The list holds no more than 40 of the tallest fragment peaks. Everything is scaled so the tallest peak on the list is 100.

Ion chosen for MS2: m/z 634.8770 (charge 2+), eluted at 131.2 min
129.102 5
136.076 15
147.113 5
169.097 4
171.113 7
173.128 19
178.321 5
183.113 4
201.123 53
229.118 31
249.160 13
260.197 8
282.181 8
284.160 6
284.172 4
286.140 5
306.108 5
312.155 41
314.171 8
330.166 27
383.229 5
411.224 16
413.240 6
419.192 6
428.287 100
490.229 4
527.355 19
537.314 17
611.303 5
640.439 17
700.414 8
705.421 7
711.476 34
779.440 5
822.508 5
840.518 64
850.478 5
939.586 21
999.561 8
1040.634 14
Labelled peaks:
147.113 y1 +K
260.197 y2 +L
428.287 y4 +PA
527.355 y5 +V
640.439 y6 +L
711.476 y7 +A
840.518 y8 +E
939.586 y9 +V
1040.634 y10 +T
229.118 b2 +DL
330.166 b3 +T
129.102 y1-H2O
822.508 y8-H2O
312.155 b3-H2O
411.224 b4-H2O
611.303 b6-H2O
201.123 a2
169.097 internal PA
282.181 internal PAL
314.171 internal EAL
413.240 internal VEAL
Best match: DLTVEALVPALK (high, 99%)
Calculated mass: 1267.7388 Da | Precursor mass error: +0.5 ppm | Matched intensity: 77% | Bond coverage: 9 of 11 | Order taken from the database: D1-L2, P9-A10

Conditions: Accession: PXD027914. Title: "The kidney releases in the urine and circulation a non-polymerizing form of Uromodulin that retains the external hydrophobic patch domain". Sample conditions: organism: Homo sapiens; method: Orbitrap Fusion Lumos, trypsin digest, EThcD. The protease used was trypsin. Method used for fragmentation: HCD.